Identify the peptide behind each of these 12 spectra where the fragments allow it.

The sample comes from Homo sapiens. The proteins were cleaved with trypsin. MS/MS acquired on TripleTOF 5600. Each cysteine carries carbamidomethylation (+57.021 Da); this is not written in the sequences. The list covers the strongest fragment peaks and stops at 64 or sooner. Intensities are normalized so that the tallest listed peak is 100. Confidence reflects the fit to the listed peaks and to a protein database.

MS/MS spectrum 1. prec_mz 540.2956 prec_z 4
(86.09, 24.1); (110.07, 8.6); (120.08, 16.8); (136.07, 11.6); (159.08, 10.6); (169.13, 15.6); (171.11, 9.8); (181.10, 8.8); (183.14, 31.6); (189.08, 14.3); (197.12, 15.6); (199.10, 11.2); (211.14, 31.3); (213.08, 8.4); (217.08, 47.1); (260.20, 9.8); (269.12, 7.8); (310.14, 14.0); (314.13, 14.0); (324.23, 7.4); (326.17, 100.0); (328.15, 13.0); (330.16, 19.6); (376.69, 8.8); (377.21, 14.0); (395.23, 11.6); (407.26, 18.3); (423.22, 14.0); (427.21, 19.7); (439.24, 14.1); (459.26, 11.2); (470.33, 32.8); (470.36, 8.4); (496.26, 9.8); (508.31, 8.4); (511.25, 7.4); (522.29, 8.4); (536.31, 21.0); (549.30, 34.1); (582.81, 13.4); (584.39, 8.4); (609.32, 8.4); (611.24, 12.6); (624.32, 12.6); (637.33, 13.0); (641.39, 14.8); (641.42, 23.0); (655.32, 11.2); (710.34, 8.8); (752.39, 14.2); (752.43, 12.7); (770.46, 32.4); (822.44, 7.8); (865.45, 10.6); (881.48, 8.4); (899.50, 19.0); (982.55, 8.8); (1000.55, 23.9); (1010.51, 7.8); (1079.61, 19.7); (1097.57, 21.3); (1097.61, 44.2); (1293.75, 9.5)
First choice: SELPLDPLPVPTEEGNPLLK
Confidence: 99%
Calculated mass: 2157.1569 Da
Error: -1.7 ppm
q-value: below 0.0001
Protein: Neutral amino acid transporter B(0) (SLC1A5, Q15758)
Peak assignments: 260.20 (y2), 470.33 (y4), 584.39 (y5), 641.39 (y6), 770.46 (y7), 899.50 (y8), 1000.55 (y9), 1097.57 (y10), 549.30 (y10++), 1293.75 (y12), 752.43 (y14++), 217.08 (b2), 330.16 (b3), 427.21 (b4), 655.32 (b6), 752.39 (b7), 865.45 (b8), 377.21 (y7-NH3++), 881.48 (y8-H2O), 982.55 (y9-H2O), 1079.61 (y10-H2O), 522.29 (b5-H2O), 637.33 (b6-H2O), 189.08 (a2), 269.12 (internal GNP), 310.14 (internal PTE-H2O), 326.17 (internal PLD), 328.15 (internal PTE), 395.23 (internal PVPT), 407.26 (internal PLPV), 423.22 (internal PLDP), 536.31 (internal PLDPL)

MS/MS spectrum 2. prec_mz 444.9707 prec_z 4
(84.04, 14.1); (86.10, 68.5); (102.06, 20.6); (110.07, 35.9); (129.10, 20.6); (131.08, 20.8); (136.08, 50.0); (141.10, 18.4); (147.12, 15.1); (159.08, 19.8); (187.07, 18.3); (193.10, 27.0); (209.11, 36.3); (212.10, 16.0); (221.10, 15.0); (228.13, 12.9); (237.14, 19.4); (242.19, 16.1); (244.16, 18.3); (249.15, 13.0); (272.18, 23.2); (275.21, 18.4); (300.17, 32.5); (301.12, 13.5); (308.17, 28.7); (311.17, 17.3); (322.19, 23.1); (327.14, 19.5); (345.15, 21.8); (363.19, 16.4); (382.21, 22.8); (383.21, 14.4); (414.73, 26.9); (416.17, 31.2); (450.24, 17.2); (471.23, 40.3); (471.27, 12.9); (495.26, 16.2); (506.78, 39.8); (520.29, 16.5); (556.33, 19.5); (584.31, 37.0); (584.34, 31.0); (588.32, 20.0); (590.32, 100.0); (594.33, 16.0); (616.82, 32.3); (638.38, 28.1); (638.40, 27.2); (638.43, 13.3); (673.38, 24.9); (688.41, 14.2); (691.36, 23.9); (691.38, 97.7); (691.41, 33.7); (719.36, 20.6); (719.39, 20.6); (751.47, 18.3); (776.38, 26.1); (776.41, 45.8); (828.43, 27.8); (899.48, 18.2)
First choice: SAADAEGYLAHPVNAYK
Confidence: 99%
Calculated mass: 1775.8479 Da
Error: +3.3 ppm
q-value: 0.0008
Protein: Prolyl 4-hydroxylase subunit alpha-2 (P4HA2, O15460)
Peak assignments: 147.12 (y1), 495.26 (y4), 594.33 (y5), 691.38 (y6), 828.43 (y7), 414.73 (y7++), 899.48 (y8), 450.24 (y8++), 506.78 (y9++), 588.32 (y10++), 616.82 (y11++), 159.08 (b2), 345.15 (b4), 416.17 (b5), 129.10 (y1-H2O), 212.10 (b3-H2O), 327.14 (b4-H2O), 131.08 (a2), 322.19 (internal LAH), 382.21 (internal PVNA), 84.04 (imm. E-H2O), 86.10 (imm. L/I), 102.06 (imm. E), 110.07 (imm. H), 136.08 (imm. Y)

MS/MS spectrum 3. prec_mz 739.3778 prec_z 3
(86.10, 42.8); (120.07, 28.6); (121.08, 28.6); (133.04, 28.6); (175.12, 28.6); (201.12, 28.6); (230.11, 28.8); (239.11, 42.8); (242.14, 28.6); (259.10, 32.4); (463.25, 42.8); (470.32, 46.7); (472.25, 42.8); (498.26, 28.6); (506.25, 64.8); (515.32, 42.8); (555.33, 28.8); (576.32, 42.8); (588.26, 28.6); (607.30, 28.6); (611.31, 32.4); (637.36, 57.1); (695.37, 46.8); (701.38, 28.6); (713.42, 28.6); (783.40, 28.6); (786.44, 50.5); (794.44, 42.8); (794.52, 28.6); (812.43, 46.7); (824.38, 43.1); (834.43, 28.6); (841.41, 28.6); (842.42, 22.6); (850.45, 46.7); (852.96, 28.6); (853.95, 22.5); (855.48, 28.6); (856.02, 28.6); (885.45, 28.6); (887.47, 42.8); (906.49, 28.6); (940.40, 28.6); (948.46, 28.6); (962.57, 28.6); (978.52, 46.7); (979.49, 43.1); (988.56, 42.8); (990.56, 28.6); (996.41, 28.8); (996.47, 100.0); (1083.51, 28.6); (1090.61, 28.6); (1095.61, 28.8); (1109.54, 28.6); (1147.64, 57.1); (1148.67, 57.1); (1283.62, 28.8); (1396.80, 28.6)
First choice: YWLLPIFSSLGDGCSFPTR
Confidence: 90%
Calculated mass: 2215.0772 Da
Error: +15.5 ppm
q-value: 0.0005
Protein: Palmitoyltransferase ZDHHC20 (ZDHHC20, Q5W0Z9)
Peak assignments: 175.12 (y1), 607.30 (y5), 824.38 (y7), 996.41 (y9), 1109.54 (y10), 1283.62 (y12), 463.25 (b3), 576.32 (b4), 786.44 (b6), 86.10 (imm. L/I)

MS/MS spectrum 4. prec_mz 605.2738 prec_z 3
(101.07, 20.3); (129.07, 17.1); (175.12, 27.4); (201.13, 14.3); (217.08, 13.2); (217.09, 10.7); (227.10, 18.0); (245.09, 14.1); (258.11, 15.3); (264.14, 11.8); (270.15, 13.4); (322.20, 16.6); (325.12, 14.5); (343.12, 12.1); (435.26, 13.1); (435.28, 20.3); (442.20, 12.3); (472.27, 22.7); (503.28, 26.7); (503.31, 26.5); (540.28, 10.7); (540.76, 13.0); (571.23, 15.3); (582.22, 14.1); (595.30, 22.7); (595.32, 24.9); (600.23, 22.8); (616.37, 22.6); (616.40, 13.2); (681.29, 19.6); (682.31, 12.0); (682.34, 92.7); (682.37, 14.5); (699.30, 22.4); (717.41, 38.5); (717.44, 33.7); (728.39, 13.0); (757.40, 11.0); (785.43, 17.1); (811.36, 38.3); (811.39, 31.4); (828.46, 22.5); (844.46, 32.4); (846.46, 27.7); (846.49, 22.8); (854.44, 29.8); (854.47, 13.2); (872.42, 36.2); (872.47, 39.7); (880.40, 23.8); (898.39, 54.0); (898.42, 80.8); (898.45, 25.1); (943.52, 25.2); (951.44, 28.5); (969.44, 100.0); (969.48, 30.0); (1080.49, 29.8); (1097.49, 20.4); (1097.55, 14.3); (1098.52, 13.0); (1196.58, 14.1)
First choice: GAEDGTSVQASESCLFR
Confidence: 99%
Calculated mass: 1812.7948 Da
Error: +2.6 ppm
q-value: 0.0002
Protein: NPC intracellular cholesterol transporter 1 (NPC1, O15118)
Peak assignments: 175.12 (y1), 322.20 (y2), 435.28 (y3), 595.30 (y4), 682.34 (y5), 811.36 (y6), 898.42 (y7), 969.44 (y8), 1097.49 (y9), 1196.58 (y10), 129.07 (b2), 258.11 (b3), 880.40 (y7-H2O), 951.44 (y8-H2O), 1080.49 (y9-NH3), 540.76 (y9-NH3++), 600.23 (b7-H2O), 699.30 (b8-H2O), 898.39 (b10-H2O), 101.07 (a2)

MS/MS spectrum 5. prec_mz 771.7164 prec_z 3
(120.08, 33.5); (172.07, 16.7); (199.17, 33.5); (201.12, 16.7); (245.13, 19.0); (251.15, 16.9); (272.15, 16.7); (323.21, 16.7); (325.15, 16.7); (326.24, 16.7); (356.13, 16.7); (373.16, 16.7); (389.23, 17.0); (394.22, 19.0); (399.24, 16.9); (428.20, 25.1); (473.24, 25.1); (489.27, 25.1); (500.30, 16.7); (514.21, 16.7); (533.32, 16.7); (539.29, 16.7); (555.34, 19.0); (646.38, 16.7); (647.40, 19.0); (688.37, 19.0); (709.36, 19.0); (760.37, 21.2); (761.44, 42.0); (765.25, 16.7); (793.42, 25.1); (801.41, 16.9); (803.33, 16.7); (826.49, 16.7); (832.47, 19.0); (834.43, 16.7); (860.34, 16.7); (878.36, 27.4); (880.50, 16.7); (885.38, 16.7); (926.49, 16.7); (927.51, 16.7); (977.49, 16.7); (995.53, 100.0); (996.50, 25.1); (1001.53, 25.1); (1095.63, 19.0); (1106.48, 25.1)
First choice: NGSCSSDGLLDLVYADLGTLSR
Confidence: 90%
Calculated mass: 2312.0954 Da
Error: +13.8 ppm
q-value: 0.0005
Protein: HEAT repeat-containing protein 5A (HEATR5A, Q86XA9)
Peak assignments: 533.32 (y5), 646.38 (y6), 761.44 (y7), 832.47 (y8), 995.53 (y9), 172.07 (b2), 765.25 (b8), 878.36 (b9), 1106.48 (b11), 245.13 (y2-NH3), 977.49 (y9-H2O), 489.27 (y9-H2O++), 539.29 (y10-NH3++), 860.34 (b9-H2O)

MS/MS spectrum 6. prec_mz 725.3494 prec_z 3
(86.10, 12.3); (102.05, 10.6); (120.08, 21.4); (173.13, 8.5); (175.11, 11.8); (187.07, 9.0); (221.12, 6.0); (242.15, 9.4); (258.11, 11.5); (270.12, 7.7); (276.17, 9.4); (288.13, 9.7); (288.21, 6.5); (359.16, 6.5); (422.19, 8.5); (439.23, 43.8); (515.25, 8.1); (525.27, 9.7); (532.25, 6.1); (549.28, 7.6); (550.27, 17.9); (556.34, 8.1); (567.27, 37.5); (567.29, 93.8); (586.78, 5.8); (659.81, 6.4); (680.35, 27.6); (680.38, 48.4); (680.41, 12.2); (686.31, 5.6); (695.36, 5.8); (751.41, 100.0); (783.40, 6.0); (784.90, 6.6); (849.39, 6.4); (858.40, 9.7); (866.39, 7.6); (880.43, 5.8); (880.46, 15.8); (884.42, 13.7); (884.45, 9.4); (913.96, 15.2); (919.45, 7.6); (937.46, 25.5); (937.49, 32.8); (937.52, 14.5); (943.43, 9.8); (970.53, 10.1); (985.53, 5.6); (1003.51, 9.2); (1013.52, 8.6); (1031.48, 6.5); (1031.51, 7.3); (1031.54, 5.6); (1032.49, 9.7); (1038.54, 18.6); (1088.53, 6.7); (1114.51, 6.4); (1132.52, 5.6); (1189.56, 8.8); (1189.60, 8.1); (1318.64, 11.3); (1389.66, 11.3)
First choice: TWGPPFVGTESTYYLSVNR
Confidence: 90%
Calculated mass: 2173.0480 Da
Error: -9.9 ppm
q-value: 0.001
Protein: Succinyl-CoA:glutarate CoA-transferase (SUGCT, Q9HAC7)
Peak assignments: 175.11 (y1), 751.41 (y6), 1389.66 (y12), 695.36 (y12++), 288.13 (b2), 686.31 (b6), 943.43 (b9), 858.40 (y15-NH3++), 270.12 (b2-H2O), 86.10 (imm. L/I), 102.05 (imm. E), 120.08 (imm. F)

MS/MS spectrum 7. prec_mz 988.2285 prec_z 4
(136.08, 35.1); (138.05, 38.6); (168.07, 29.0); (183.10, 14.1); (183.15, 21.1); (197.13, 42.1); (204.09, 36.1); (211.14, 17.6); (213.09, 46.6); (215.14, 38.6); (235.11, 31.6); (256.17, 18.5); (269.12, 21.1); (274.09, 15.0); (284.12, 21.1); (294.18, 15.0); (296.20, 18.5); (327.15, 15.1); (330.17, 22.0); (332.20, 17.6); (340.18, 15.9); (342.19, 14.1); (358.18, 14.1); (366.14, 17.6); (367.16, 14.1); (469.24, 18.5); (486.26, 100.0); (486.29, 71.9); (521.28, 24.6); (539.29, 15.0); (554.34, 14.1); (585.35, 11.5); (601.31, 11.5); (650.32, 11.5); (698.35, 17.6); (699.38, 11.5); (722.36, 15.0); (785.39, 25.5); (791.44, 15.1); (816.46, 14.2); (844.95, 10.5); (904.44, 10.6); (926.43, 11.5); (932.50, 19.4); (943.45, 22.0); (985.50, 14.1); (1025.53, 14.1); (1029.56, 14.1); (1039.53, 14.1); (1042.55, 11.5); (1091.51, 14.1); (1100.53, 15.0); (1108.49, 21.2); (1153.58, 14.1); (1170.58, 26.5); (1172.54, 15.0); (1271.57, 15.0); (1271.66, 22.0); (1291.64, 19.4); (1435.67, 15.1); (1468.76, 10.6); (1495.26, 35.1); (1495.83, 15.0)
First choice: EINISFIPHESQVYTLDVPDAFYYCYSPDPGNAK
Confidence: 60%
Peak assignments: 332.20 (y3), 486.26 (y5), 601.31 (y6), 698.35 (y7), 785.39 (y8), 1108.49 (y10), 1271.57 (y11), 469.24 (y5-NH3), 1091.51 (y10-NH3), 539.29 (b5-H2O), 985.50 (b17-NH3++), 215.14 (a2), 269.12 (internal PGN), 330.17 (internal TLD), 136.08 (imm. Y)

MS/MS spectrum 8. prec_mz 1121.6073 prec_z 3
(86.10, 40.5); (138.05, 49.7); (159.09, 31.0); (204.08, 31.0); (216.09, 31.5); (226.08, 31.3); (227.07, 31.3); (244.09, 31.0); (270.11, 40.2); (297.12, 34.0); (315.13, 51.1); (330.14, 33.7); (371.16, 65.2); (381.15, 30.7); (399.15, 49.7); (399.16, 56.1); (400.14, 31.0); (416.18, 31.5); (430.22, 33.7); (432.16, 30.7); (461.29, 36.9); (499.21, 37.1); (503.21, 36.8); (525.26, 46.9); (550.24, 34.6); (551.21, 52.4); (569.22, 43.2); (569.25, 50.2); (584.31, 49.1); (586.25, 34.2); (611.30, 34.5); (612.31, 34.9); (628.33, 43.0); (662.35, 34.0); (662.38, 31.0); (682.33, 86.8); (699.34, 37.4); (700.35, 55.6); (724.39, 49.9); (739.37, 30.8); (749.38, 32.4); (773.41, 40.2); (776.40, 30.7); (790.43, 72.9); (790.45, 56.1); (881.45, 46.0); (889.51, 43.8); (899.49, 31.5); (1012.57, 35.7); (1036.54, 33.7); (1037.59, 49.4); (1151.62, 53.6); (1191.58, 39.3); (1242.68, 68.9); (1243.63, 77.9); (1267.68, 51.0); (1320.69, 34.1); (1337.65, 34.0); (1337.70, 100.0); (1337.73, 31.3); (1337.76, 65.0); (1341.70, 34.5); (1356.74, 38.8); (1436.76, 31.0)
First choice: QDATSTIISITNNVIGQGLVWDFVQSNWKK
Confidence: 90%
Calculated mass: 3361.7307 Da
Error: +20.6 ppm
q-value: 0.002
Protein: Aminopeptidase N (ANPEP, P15144)
Peak assignments: 461.29 (y3), 662.35 (y5), 790.43 (y6), 889.51 (y7), 1036.54 (y8), 1151.62 (y9), 1337.65 (y10), 1436.76 (y11), 244.09 (b2), 315.13 (b3), 416.18 (b4), 503.21 (b5), 773.41 (y6-NH3), 1320.69 (y10-NH3), 226.08 (b2-H2O), 227.07 (b2-NH3), 297.12 (b3-H2O), 399.15 (b4-NH3), 586.25 (b6-H2O), 699.34 (b7-H2O), 1012.57 (b10-H2O), 1341.70 (b13-H2O), 216.09 (a2), 330.14 (internal TNN), 86.10 (imm. L/I)

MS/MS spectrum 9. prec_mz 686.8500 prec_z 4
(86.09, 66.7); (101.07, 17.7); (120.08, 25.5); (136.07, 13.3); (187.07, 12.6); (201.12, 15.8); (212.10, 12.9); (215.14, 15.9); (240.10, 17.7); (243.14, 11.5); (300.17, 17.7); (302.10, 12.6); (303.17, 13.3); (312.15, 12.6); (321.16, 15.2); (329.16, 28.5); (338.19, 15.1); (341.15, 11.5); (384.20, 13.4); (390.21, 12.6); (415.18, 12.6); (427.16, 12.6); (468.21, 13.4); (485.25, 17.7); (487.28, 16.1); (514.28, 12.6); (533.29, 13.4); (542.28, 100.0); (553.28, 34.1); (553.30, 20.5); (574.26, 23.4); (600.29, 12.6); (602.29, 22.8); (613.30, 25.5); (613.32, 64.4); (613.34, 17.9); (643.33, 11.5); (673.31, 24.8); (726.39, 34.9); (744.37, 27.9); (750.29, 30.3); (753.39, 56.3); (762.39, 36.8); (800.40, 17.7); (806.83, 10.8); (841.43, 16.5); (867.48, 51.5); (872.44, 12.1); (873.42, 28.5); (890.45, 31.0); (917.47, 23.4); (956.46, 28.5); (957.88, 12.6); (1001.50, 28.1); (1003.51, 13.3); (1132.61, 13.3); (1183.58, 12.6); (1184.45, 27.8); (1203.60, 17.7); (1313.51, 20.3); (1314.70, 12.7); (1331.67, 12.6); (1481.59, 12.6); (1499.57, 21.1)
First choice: VSTDQAAAEQLSLVQAELQTQWEAK
Confidence: 90%
Calculated mass: 2743.3665 Da
Error: +1.6 ppm
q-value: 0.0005
Protein: FK506-binding protein 15 (FKBP15, Q5T1M5)
Peak assignments: 533.29 (y4), 762.39 (y6), 890.45 (y7), 1003.51 (y8), 1132.61 (y9), 1203.60 (y10), 1331.67 (y11), 872.44 (y15++), 602.29 (b6), 673.31 (b7), 744.37 (b8), 873.42 (b9), 1001.50 (b10), 1314.70 (b13), 201.12 (y2-NH3), 101.07 (y2-NH3++), 643.33 (y5-H2O), 1183.58 (b12-H2O), 86.09 (imm. L/I)

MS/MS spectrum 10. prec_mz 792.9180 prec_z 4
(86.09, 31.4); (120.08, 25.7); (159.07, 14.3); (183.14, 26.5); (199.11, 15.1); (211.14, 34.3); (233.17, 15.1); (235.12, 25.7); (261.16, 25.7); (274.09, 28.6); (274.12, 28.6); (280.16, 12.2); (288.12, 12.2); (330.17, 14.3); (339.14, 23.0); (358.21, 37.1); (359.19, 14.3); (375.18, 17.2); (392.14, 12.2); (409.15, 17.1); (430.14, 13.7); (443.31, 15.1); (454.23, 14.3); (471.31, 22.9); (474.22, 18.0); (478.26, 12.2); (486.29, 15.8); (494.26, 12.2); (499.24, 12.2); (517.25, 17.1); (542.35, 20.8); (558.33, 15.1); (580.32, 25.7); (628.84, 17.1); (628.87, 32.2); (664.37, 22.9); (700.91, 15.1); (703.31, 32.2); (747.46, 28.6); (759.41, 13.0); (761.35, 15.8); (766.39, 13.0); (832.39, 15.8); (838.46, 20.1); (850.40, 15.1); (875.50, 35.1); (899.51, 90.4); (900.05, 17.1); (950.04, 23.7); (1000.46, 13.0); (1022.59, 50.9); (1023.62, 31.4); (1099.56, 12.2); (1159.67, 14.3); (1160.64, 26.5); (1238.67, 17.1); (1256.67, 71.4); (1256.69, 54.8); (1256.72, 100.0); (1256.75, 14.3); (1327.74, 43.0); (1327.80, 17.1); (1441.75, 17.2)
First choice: DATCLAAFLCFTPIFLAPHFQTTTVGIR
Confidence: 90%
Calculated mass: 3167.5936 Da
Error: +15.5 ppm
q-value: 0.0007
Protein: Integrin alpha-11 (ITGA11, Q9UKX5)
Peak assignments: 747.46 (y7), 875.50 (y8), 1022.59 (y9), 1159.67 (y10), 580.32 (y10++), 1256.67 (y11), 628.84 (y11++), 1327.74 (y12), 664.37 (y12++), 899.51 (y16++), 950.04 (y17++), 288.12 (b3), 703.31 (b7), 850.40 (b8), 1238.67 (y11-H2O), 430.14 (b4-H2O), 832.39 (b8-H2O), 159.07 (a2), 358.21 (internal PIF), 409.15 (internal CFT), 471.31 (internal PIFL), 542.35 (internal PIFLA)

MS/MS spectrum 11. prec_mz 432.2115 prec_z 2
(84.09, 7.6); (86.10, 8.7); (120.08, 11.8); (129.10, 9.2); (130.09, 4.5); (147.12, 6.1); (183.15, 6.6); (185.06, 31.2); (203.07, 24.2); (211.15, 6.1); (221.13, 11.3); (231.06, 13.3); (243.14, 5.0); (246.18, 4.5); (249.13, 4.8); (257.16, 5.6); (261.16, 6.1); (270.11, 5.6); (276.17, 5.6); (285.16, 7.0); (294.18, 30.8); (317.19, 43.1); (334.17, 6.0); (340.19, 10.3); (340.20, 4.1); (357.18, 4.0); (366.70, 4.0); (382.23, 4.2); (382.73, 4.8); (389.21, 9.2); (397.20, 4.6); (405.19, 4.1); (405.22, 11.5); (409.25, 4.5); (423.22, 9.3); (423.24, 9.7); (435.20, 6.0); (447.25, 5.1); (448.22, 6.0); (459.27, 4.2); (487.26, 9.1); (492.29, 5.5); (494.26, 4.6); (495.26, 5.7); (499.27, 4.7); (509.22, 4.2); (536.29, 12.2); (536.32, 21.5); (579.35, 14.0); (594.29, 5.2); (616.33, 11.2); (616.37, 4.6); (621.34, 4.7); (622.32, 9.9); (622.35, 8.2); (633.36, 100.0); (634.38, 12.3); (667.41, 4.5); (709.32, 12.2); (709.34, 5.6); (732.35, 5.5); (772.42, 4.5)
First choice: DDPLEFK
Confidence: 90%
Calculated mass: 862.4072 Da
Error: +1.4 ppm
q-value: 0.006
Protein: Integrin alpha-V (ITGAV, P06756)
Peak assignments: 147.12 (y1), 294.18 (y2), 423.22 (y3), 536.32 (y4), 633.36 (y5), 317.19 (y5++), 231.06 (b2), 129.10 (y1-H2O), 130.09 (y1-NH3), 276.17 (y2-H2O), 405.22 (y3-H2O), 616.33 (y5-NH3), 203.07 (a2), 183.15 (internal PL-CO), 211.15 (internal PL), 340.19 (internal PLE), 487.26 (internal PLEF), 86.10 (imm. L/I), 120.08 (imm. F)

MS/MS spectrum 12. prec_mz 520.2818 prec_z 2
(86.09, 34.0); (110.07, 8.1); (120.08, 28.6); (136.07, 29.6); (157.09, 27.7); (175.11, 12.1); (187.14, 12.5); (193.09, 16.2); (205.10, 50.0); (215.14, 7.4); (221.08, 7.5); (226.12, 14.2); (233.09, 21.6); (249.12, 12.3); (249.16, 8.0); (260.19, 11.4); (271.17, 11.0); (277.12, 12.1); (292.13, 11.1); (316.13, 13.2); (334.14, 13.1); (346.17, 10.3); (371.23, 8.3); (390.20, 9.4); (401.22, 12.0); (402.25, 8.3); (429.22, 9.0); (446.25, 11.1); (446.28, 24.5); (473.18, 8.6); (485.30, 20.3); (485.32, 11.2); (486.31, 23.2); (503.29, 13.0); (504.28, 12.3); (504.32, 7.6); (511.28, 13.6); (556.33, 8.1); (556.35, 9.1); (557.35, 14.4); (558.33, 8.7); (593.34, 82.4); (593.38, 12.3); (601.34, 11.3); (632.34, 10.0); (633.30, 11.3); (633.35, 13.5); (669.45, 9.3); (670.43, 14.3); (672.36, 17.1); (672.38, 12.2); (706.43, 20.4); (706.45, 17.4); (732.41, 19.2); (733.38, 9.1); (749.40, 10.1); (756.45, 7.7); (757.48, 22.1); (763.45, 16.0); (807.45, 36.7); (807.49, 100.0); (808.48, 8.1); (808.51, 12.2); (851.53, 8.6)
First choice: TMTLFSALR
Confidence: 90%
Calculated mass: 1038.5532 Da
Error: -4.0 ppm
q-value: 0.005
Protein: Cytoplasmic dynein 1 heavy chain 1 (DYNC1H1, Q14204)
Peak assignments: 175.11 (y1), 446.28 (y4), 593.34 (y5), 706.43 (y6), 807.49 (y7), 233.09 (b2), 334.14 (b3), 271.17 (y2-NH3), 316.13 (b3-H2O), 429.22 (b4-H2O), 205.10 (a2), 511.28 (prec-H2O++)